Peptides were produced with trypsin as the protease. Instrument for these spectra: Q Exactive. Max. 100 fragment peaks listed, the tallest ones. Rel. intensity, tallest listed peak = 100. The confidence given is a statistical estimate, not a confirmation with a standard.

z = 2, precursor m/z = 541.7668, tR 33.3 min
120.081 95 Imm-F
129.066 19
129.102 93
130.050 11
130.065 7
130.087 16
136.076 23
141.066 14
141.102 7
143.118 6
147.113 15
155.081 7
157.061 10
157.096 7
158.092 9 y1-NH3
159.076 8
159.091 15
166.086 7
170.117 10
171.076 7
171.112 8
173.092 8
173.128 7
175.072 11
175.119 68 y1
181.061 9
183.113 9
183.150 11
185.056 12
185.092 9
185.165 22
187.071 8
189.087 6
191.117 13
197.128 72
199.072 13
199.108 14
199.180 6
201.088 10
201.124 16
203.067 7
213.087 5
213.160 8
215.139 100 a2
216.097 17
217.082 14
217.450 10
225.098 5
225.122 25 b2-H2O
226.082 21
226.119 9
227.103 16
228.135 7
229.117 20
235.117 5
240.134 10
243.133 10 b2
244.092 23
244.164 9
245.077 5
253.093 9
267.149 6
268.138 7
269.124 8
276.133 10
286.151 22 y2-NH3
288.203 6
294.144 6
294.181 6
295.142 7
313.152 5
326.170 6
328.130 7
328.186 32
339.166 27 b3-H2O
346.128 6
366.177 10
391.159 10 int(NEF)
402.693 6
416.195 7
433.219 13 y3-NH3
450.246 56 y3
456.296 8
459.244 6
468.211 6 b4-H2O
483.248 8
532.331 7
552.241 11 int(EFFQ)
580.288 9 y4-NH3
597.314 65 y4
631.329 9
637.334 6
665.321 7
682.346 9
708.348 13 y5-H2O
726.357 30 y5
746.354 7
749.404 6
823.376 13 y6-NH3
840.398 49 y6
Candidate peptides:
1. ELNEFFQR - high
Mods: none | Elemental formula: C49H71N13O15 | Error: -0.2 ppm | Share of listed intensity explained: 40% | Bond coverage: 5 of 7 | Neutral mass: 1081.519 Da | Peptide ends: one end was not made by the enzyme | Residues whose order the peaks leave open: E1-L2, F6-Q7